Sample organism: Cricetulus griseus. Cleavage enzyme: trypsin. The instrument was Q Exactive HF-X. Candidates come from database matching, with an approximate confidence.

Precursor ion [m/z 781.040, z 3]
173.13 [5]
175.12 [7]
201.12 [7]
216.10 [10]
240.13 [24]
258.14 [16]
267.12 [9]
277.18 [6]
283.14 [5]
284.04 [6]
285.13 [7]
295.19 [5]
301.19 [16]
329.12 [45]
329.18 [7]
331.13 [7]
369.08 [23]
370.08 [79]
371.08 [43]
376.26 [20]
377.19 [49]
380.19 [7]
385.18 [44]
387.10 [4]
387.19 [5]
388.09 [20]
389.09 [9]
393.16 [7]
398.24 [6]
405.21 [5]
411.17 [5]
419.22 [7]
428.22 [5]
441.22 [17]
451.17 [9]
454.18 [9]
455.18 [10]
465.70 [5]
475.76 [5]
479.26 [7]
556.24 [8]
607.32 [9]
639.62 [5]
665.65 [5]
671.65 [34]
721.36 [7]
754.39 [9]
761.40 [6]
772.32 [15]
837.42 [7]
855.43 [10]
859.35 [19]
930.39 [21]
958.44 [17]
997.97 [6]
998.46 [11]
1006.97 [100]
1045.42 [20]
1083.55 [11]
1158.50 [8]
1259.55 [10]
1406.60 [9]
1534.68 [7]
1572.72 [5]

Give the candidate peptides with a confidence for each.
LSGAPPGQVQFTLN(deam)ASSEDHER
Match probability: 99%

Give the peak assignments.
173.13: a2
175.12: y1
201.12: b2
216.10: internal SGA
240.13: b3-18
258.14: b3
283.14: internal PGQ
301.19: a4
329.18: b4
380.19: internal PPGQ
441.22: y3
465.70: y8^2+
479.26: internal PPGQV
556.24: y4
607.32: internal PPGQVQ
772.32: y6
859.35: y7
930.39: y8
958.44: y17^2+
997.97: y18-18^2+
998.46: y18-17^2+
1006.97: y18^2+
1045.42: y9
1158.50: y10
1259.55: y11
1406.60: y12
1534.68: y13

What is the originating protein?
Intercellular adhesion molecule 1 (ICAM1, Q9ERF7), residues 342 to 363.

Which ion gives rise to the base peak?
The ion observed at m/z 1006.97 is y18^2+. It represents the last 18 residues (PPGQVQFTLNASSEDHER), charge 2+.